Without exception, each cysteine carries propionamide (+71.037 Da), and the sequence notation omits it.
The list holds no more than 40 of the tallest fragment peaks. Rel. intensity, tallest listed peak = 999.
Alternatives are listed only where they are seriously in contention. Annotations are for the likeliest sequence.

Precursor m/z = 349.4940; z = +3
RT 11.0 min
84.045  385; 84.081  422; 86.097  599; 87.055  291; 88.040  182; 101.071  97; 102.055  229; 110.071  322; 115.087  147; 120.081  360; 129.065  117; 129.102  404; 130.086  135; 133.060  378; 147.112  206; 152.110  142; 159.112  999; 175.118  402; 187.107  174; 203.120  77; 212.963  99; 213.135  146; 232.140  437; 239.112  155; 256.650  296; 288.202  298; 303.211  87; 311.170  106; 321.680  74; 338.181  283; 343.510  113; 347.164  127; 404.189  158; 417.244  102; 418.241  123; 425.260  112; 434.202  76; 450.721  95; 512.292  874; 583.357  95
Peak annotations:
- y1, 175.12
- y2, 232.14
- y3, 347.16
- y4, 404.19
- b2, 239.11
- b3, 338.18
- Imm-H, 110.07
Candidate: THVMSSGN[Deamidated]GR
Posterior probability: 0.99
Mods: deamidation on N8 | Mass error: -0.9 ppm | Share of listed intensity explained: 19% | Source protein: Indoleamine 2,3-dioxygenase 2 (IDO2, E1BPE1) | Observed mass: 1045.460 Da

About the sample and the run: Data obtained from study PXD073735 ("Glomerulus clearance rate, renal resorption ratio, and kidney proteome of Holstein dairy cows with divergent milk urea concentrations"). The sample material stems from Bos taurus. Recorded for this sample: strain: German Holstein; material: kidney cortex and medulla; medium: total mixed ration, 15% crude protein. Digestion protease: trypsin. Tandem mass spectra were obtained on Q Exactive HF.